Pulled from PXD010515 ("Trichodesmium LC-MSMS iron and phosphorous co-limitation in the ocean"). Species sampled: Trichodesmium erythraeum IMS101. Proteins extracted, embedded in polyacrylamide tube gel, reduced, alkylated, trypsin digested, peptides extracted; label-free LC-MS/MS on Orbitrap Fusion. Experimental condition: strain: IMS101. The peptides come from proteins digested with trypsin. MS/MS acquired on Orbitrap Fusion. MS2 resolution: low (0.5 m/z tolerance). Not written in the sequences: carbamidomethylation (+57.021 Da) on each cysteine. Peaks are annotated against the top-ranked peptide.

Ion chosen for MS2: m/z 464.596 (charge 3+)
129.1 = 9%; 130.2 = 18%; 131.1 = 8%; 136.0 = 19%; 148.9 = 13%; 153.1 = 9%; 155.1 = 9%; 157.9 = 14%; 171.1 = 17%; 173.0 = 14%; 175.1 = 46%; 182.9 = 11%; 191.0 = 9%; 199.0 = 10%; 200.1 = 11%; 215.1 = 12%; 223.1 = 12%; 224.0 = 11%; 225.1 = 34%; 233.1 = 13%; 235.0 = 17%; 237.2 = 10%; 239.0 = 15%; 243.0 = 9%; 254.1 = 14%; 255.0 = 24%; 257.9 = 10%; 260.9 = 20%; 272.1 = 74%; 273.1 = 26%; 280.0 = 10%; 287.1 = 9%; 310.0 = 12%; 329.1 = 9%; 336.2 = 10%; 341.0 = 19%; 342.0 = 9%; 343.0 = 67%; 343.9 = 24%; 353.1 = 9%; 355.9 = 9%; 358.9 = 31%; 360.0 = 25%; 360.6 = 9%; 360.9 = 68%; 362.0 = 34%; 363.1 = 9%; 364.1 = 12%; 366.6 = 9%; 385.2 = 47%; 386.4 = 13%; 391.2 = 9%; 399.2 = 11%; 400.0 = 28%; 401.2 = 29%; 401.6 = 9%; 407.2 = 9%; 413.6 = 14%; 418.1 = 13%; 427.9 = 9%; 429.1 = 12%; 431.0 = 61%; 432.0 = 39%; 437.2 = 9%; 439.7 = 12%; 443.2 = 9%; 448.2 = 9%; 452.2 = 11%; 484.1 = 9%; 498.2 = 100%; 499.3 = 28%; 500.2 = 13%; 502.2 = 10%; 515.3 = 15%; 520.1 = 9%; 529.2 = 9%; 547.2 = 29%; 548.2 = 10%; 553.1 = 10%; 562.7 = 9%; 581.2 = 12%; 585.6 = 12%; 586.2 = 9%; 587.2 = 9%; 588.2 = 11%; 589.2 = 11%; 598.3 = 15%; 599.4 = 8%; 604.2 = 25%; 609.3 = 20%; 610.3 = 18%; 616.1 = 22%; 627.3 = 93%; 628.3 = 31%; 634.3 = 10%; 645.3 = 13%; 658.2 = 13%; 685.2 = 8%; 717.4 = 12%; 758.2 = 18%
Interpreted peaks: 175.1 y1 +R, 272.1 y2 +P, 385.2 y3 +I, 498.2 y4 +L, 627.3 y5 +E, 329.1 b3 +KVT, 547.2 b5 +AF, 634.3 b6 +S, 254.1 y2-H2O, 529.2 b5-H2O, 200.1 a2, 609.3 b11²⁺ or y5-H2O, 499.3 y4 iso1, 548.2 b5 iso1, 628.3 y5 iso1
Sequences that fit:
- KVTAFSMELIPR (99%)
Modifications: none
Molecular formula: C63H106N16O17S
Monoisotopic mass: 1390.7643 Da
Matched intensity: 28%
Backbone bonds with an ion: 8 of 11
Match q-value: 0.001
Protein: NAD(P) transhydrogenase subunit alpha part 1 (Tery_4705, Q10VQ6)
Position in protein: 111-122
Protein's organism: Trichodesmium erythraeum
Observed mass: 1390.766 Da
Order taken from the database: K1-T3, A4-F5